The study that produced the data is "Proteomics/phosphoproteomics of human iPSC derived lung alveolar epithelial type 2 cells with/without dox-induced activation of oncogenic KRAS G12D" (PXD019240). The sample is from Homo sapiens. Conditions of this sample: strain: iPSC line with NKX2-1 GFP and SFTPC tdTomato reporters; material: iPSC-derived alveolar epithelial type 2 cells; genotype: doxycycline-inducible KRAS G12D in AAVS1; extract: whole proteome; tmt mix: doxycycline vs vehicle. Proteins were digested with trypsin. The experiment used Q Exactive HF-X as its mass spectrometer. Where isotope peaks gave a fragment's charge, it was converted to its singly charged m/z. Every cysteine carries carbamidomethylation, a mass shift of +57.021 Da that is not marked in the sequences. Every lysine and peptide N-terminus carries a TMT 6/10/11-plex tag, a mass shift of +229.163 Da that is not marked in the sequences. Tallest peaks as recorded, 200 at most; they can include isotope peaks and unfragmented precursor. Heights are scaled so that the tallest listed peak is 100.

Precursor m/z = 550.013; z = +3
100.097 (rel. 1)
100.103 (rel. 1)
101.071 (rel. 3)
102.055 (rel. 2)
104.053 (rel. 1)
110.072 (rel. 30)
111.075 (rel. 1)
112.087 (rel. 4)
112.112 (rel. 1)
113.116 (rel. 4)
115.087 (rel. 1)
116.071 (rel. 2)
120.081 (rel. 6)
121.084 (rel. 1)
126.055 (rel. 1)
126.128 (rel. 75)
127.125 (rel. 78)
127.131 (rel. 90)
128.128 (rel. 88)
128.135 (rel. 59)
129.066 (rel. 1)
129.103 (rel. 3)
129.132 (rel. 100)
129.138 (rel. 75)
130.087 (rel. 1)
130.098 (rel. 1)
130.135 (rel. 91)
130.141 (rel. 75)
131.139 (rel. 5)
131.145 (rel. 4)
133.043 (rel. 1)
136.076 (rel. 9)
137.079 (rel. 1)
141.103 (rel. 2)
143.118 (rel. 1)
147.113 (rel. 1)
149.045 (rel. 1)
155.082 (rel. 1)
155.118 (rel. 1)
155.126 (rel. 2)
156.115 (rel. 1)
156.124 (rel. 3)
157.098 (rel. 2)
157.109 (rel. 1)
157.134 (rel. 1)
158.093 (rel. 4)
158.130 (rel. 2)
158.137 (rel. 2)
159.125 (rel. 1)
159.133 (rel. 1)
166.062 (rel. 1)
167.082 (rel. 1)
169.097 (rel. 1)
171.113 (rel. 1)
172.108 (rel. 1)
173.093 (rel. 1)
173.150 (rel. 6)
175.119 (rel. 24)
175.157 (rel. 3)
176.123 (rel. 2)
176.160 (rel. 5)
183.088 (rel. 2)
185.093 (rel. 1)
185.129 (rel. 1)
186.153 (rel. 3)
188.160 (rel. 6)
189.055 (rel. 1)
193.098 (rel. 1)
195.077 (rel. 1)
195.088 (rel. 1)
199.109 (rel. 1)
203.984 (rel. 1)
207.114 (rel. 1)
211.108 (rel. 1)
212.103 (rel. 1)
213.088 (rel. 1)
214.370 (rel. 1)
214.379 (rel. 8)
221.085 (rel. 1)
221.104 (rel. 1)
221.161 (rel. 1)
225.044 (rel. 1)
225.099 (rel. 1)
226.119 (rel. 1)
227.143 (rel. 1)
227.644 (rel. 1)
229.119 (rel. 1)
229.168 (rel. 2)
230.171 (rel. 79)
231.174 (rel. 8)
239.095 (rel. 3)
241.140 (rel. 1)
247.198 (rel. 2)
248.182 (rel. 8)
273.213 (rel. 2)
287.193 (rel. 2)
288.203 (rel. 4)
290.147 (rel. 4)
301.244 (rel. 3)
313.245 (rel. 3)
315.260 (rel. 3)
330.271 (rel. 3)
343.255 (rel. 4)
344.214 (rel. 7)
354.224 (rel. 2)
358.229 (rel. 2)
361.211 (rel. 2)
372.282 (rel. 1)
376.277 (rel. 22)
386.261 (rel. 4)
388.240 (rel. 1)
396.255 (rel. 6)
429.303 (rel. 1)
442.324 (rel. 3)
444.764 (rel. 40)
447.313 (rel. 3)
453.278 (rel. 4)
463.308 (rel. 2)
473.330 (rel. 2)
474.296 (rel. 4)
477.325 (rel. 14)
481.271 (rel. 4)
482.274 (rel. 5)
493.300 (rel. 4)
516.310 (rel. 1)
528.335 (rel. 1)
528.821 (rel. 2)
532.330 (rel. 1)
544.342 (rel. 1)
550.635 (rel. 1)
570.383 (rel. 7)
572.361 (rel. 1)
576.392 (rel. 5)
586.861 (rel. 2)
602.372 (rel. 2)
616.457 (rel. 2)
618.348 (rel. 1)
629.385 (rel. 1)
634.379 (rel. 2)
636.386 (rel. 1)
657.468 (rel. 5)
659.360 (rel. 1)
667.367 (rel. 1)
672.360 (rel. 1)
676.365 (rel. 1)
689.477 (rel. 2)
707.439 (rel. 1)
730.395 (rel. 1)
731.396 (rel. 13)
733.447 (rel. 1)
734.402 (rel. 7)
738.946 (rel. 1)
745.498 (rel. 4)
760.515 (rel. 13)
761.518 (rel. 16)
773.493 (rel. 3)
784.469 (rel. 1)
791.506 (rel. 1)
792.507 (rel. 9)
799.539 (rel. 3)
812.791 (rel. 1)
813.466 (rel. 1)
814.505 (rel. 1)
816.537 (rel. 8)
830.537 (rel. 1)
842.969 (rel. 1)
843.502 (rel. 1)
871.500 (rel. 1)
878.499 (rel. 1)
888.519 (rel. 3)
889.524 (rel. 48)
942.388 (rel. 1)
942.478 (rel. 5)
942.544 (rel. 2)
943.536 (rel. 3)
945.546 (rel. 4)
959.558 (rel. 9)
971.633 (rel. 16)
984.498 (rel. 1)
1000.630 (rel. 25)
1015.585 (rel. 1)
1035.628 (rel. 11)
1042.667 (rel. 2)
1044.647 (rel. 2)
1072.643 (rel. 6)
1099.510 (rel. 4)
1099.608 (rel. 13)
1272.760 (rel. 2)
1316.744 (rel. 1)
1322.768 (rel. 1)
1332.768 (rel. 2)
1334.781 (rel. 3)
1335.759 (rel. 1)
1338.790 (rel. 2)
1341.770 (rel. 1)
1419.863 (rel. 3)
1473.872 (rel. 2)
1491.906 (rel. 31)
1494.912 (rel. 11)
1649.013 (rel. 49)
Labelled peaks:
376.277 y1 +K
477.325 y2 +T
576.392 y3 +V
689.477 y4 +L
760.515 y5 +A
287.193 b1 +G
773.493 b3 +KE
888.519 b4 +D
444.764 b4(2+)
959.558 b5 +A
1072.643 b6 +L
1272.760 b8 +VT
871.500 b4-NH3
616.457 a2
745.498 a3
1044.647 a6
544.342 parent-NH3(3+)
102.055 immonium E
230.171 intact tag
126.128 reporter ion
127.125 reporter ion
127.131 reporter ion
128.128 reporter ion
128.135 reporter ion
129.132 reporter ion
129.138 reporter ion
130.135 reporter ion
130.141 reporter ion
131.139 reporter ion
131.145 reporter ion
231.174 intact tag iso1
Assignment: GKEDALVTK
Reliability: 99%
Next best: none
PTMs: only the fixed ones; Elemental formula: C65[13C]12H133N14[15N]3O21; Calculated monoisotopic mass: 1647.0176 Da; Bond coverage: 7 of 8; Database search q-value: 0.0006